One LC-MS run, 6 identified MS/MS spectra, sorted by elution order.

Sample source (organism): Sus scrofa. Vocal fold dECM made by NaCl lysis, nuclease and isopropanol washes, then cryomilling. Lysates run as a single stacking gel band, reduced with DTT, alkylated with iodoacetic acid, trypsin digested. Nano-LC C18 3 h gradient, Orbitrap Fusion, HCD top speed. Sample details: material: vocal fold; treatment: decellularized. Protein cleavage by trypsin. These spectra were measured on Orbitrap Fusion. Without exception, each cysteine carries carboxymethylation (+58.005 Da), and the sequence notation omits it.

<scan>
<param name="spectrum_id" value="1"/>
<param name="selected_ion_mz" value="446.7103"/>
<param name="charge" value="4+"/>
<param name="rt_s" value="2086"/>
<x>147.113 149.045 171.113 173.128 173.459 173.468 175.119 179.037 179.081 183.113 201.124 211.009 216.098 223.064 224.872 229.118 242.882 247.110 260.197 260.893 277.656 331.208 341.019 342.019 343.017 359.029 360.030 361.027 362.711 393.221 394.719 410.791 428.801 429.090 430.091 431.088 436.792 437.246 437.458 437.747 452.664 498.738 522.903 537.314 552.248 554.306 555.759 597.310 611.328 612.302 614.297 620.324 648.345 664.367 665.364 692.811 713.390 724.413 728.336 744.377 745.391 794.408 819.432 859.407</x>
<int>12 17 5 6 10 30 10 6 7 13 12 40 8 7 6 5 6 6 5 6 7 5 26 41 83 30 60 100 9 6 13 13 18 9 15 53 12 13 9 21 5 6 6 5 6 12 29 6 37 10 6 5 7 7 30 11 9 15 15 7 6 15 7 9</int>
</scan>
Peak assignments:
y1+	175.119
y3+	331.208
y5+	597.310
y6+	744.377
y7+	859.407
y8++	498.738
y10++	555.759
y11++	612.302
y12++	692.811
y13++	728.336
b2+	201.124
b2-H2O+	183.113
a2+	173.128
Likeliest peptide: LSQACIGGHDFHEGVR
Conf.: probable
Competing matches: none close
Precursor error: +0.7 ppm
Intensity explained: 13%
Cleavages seen: 11 of 15
Order not fixed by the main ion series: L1-S2, H12-E13, G14-V15

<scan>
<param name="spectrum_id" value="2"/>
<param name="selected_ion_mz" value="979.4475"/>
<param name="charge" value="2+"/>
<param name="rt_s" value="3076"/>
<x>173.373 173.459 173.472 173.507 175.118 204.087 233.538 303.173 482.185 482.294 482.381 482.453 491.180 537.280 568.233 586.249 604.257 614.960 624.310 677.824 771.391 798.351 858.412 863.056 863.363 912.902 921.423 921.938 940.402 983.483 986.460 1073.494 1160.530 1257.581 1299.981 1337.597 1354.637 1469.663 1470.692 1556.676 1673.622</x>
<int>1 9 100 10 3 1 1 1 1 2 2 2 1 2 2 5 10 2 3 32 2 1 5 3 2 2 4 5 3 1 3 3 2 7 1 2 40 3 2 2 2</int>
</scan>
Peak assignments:
y1+	175.118
y2+	303.173
y4+	537.280
y5+	624.310
y6+	771.391
y7+	858.412
y8+	986.460
y9+	1073.494
y10+	1160.530
y11+	1257.581
y12+	1354.637
y12++	677.824
y13+	1469.663
y14+	1556.676
b7+	604.257
b9+	798.351
y12-NH3+	1337.597
b7-H2O+	586.249
Likeliest peptide: LGGSSSDPPSSQSFSSFQR
Conf.: secure
Competing matches: none close
Precursor error: -0.5 ppm
Intensity explained: 44%
Cleavages seen: 13 of 18
Order not fixed by the main ion series: L1-S5, S16-F17

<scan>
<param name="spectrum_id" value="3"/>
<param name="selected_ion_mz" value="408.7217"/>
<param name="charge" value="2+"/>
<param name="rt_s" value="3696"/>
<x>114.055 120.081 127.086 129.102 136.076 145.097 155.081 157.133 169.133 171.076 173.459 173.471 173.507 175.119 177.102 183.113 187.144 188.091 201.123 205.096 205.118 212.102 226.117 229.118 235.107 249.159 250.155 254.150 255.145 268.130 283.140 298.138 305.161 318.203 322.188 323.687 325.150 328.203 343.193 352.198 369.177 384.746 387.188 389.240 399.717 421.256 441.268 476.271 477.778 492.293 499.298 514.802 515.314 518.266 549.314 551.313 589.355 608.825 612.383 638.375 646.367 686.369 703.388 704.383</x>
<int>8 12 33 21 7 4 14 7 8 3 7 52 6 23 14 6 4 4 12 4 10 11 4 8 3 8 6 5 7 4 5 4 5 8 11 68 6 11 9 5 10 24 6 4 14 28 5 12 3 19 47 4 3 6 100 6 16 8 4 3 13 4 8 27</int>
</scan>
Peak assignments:
y1+	175.119
y2+	322.188
y3+	421.256
y4+	492.293
y5+	549.314
y6+	646.367
y6++	323.687
y7+	703.388
y7++	352.198
b1+	114.055
b2+	171.076
b3+	268.130
b4+	325.150
y2-NH3+	305.161
prec-H2O++	399.717
internal GP-CO	127.086
internal GP	155.081
internal GPG	212.102
internal PGA	226.117
internal GPGA	283.140
imm(F)	120.081
Likeliest peptide: (ac)-AGPGAVFR
Conf.: secure
Competing matches: none close
Precursor error: -0.2 ppm
Intensity explained: 48%
Cleavages seen: 7 of 7
Order not fixed by the main ion series: none

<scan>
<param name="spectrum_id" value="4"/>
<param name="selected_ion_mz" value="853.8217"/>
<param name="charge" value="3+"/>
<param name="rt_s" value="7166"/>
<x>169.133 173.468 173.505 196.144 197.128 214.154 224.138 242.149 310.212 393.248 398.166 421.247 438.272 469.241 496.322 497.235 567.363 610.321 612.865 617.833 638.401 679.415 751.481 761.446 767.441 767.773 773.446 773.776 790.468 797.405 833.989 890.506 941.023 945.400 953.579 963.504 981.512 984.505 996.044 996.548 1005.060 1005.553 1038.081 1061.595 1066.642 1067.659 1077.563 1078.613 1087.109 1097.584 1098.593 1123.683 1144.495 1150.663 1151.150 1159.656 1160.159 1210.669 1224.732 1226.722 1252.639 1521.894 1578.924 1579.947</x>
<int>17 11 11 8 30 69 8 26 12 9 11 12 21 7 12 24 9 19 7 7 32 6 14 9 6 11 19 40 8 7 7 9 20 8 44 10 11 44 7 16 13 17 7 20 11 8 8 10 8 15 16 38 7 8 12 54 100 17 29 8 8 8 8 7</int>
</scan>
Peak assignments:
y4+	496.322
y5+	567.363
y6+	638.401
y7+	751.481
y9+	953.579
y10+	1066.642
y11+	1123.683
y12+	1224.732
y12++	612.865
y15+	1521.894
y15++	761.446
y16+	1578.924
y18++	890.506
y19++	941.023
y20++	1005.060
y21++	1061.595
y23++	1159.656
b2+	242.149
b4+	438.272
b6+	679.415
y20-H2O++	996.044
y20-NH3++	996.548
y23-H2O++	1150.663
y23-NH3++	1151.150
b2-H2O+	224.138
b4-NH3+	421.247
a2+	214.154
internal PV-CO	169.133
internal PV	197.128
internal IPV	310.212
y20++ isotope	1005.553
y23++ isotope	1160.159
Likeliest peptide: QIPVLQTNSGPSLTGLTTIAAHLVK
Conf.: secure
Competing matches: none close
Precursor error: +0.0 ppm
Intensity explained: 64%
Cleavages seen: 15 of 24
Order not fixed by the main ion series: Q1-I2, P3-V4, N8-S9, P11-L13, H22-K25

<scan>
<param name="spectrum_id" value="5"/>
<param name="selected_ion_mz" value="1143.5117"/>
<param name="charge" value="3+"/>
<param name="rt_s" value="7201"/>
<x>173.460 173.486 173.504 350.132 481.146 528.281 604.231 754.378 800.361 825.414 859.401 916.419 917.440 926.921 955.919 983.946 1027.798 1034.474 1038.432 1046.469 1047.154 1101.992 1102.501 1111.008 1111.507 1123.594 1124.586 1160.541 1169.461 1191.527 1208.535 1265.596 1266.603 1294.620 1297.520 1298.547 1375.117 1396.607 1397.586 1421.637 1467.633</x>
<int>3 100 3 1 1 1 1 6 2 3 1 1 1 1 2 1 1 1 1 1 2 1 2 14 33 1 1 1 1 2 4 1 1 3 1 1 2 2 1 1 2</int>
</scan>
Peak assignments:
y4+	528.281
y6+	754.378
y7+	825.414
y10+	1123.594
y12+	1421.637
y21++	1111.008
y22++	1160.541
y24++	1265.596
b3+	350.132
b11+	1208.535
y21-H2O++	1101.992
y21-NH3++	1102.501
y21++ isotope	1111.507
Likeliest peptide: YEGPSFCGPLVPGTGGPFADCHAQVAPESFFK
Conf.: probable
Competing matches: none close
Precursor error: -1.0 ppm
Intensity explained: 33%
Cleavages seen: 9 of 31
Order not fixed by the main ion series: Y1-G3, P4-G8, P9-L10, P12-D20, C21-H22, A23-V25, P27-E28, S29-K32

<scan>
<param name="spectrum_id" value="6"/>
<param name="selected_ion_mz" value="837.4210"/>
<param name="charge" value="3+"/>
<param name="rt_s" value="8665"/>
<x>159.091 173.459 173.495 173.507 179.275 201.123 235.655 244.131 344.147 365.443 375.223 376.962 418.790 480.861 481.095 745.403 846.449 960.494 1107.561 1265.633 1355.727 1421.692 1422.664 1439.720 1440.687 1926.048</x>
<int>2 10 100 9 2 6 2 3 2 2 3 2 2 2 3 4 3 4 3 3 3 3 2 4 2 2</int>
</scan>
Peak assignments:
y3+	375.223
y6+	745.403
y7+	846.449
y8+	960.494
y9+	1107.561
y11+	1265.633
b3+	344.147
y4-H2O++	235.655
y13-H2O+	1421.692
y13-NH3+	1422.664
a2+	201.123
Likeliest peptide: DLDTLATDLISSGTFNTEQIVEK
Conf.: probable
Competing matches: none close
Precursor error: -0.9 ppm
Intensity explained: 19%
Cleavages seen: 7 of 22
Order not fixed by the main ion series: D1-D3, T4-S12, G13-T14, E18-I20, V21-K23